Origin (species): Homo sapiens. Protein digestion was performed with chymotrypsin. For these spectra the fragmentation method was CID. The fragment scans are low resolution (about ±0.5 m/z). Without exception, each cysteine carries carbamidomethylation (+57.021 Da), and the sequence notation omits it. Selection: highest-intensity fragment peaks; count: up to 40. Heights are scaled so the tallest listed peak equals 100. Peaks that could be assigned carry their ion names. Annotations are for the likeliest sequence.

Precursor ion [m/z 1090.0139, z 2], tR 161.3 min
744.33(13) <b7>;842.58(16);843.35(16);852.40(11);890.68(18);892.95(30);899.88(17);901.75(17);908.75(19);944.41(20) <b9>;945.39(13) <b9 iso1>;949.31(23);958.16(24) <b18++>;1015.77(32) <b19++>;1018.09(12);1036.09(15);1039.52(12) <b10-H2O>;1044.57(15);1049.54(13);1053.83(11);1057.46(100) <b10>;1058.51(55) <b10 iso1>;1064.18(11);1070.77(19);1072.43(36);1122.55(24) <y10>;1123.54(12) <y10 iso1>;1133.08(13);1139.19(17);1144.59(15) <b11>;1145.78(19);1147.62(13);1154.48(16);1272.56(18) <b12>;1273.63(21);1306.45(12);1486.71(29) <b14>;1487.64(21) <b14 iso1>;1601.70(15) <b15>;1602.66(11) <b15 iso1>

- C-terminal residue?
  M, methionine.

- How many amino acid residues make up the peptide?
  It contains 20 residues.

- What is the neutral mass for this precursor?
  Multiplying (m/z − 1.00728) by 2 gives a neutral mass of 2178.013 Da.

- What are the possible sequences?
  GQSRDAEEAISQTIDTIVDM [0.99]

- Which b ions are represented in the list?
  b7, b9, b10, b11, b12, b14, b15, b18 and b19.